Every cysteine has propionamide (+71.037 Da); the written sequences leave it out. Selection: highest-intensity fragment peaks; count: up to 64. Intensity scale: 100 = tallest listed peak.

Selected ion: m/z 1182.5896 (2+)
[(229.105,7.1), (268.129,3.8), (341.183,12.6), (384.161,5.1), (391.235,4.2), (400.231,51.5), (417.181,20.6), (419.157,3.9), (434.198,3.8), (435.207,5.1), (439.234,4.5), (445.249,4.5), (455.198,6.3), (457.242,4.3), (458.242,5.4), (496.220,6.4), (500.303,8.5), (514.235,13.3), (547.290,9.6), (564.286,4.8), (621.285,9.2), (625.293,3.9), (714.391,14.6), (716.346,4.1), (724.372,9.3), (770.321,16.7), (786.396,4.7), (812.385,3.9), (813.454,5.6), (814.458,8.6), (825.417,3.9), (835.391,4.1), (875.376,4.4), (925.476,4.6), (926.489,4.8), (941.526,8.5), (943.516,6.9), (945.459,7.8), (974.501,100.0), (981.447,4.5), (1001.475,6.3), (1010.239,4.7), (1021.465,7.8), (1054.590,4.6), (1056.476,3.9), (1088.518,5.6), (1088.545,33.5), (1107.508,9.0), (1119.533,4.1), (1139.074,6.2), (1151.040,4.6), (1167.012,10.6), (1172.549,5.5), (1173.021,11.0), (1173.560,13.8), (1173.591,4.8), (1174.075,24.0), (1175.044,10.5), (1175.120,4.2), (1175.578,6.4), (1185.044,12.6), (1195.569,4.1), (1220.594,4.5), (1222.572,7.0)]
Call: STPMPPPVDDSWLQVQSVPAGR
P(correct): 0.90
Not ruled out: -
Calculated monoisotopic mass: 2363.1580 Da
Precursor mass error: +2.8 ppm
Intensity explained: 50%
Bonds covered: 9 of 21
Protein's organism: Homo sapiens
Cleavage: one end was not made by the enzyme
Residues whose order the peaks leave open: P3-M4, P6-W12, Q16-V18, P19-R22
Assignments: 974.501 -> y18^2; 400.231 -> y4; 1088.545 -> y20^2; 1174.075 -> prec-17^2; 417.181 -> b4; 714.391 -> y7; 514.235 -> b5; 621.285 -> internal PPPVDD; 941.526 -> y9; 496.220 -> b5-18; 1139.074 -> y21^2; 813.454 -> y8; 1173.591 -> prec-18^2; 1054.590 -> y10; 391.235 -> internal PPPV; 268.129 -> b3-18

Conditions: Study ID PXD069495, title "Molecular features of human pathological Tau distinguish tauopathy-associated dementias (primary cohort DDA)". The specimen is from Homo sapiens. Experimental condition: material: cerebral cortex; clinical group: chronic traumatic encephalopathy; extract: sarkosyl-insoluble fraction. The peptides come from proteins digested with trypsin. The mass spectrometer was timsTOF Pro.